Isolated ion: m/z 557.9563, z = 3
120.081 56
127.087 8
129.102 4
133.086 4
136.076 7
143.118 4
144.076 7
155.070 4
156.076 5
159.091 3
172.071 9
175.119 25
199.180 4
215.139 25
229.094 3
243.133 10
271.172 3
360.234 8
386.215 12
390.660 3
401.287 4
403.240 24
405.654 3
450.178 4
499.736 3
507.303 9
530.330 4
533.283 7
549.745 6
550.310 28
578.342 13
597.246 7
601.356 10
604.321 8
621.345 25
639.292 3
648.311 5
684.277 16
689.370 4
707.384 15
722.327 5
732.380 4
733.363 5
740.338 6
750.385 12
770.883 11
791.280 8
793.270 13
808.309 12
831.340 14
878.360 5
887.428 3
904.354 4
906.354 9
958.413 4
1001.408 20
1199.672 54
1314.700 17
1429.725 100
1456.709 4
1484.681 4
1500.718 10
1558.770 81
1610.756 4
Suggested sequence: LEDDERAELAEILR
P(correct): 0.99
Other possibilities: none found
PTMs: none; Calculated monoisotopic mass: 1670.8475 Da; Precursor mass error: -0.3 ppm; Matched intensity: 42%; Bond coverage: 8 of 13; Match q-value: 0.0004; Taxon: Pseudomonas aeruginosa; Order taken from the database: E5-E8, L9-A10
Marked peaks:
- 1429.725: y12
- 1558.770: y13
- 1199.672: y10
- 215.139: a2
- 175.119: y1
- 1314.700: y11
- 770.883: y13-H2O²⁺
- 243.133: b2
- 530.330: y4
- 401.287: y3
- 958.413: b8
- 271.172: y2-NH3

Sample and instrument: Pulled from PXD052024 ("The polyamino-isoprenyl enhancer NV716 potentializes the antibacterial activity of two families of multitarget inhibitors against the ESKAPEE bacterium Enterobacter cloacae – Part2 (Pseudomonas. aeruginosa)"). Origin (species): Pseudomonas aeruginosa BWHPSA046. Recorded for this sample: strain: PAO1; material: total cell lysate; extract: streptavidin enrichment of desthiobiotin-clicked proteins. Protease for the digest: trypsin. Spectra were acquired on Q Exactive Plus. Processing: isotope clusters collapsed and converted to charge 1; other peaks left as measured.